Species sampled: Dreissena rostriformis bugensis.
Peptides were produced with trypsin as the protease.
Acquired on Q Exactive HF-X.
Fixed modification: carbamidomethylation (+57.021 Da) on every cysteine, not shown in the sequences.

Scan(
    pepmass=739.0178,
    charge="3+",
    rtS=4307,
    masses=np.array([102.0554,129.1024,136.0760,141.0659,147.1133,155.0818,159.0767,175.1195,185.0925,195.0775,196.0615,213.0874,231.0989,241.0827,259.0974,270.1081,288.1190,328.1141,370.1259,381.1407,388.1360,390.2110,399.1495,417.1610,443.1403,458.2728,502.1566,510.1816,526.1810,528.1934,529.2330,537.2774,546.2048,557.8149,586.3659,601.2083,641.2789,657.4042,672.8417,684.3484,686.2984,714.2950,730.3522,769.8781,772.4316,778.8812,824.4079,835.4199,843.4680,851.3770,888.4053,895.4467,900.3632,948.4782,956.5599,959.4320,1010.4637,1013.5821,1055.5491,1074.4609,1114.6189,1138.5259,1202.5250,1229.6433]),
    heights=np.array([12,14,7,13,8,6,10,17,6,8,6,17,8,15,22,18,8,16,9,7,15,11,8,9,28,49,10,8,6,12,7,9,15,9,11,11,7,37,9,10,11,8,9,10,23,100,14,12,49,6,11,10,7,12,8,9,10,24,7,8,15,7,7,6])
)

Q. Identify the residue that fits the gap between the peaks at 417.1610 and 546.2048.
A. Gap 129.0438: glutamate (E), residue mass 129.0426.

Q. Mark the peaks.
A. y15 2+ = 778.8812; y4 = 458.2728; y8 = 843.4680; y6 = 657.4042; internal-PDDD = 443.1403; y10 = 1013.5821; y7 = 772.4316; b3-H2O = 270.1081; y1 = 175.1195; internal-PD = 213.0874; internal-PDD = 328.1141; y11 = 1114.6189; internal-EEE = 388.1360; b5 = 546.2048; b2-H2O = 141.0659; imm E = 102.0554; b5-H2O = 528.1934; y16 2+ = 835.4199; internal-PDDDTG = 601.2083; y5 = 586.3659; y15-H2O 2+ = 769.8781; b2 = 159.0767; y13 2+ = 672.8417; y14 2+ = 730.3522; internal-EEE-H2O = 370.1259; b4 = 417.1610; y11 2+ = 557.8149; b4-H2O = 399.1495; y9 = 956.5599; b3 = 288.1190; internal-TE = 231.0989; b6-H2O = 641.2789; internal-PS = 185.0925; y12 = 1229.6433

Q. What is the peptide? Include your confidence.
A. GTEEEIPDDDTGIADAKPSVR
Match confidence: 0.99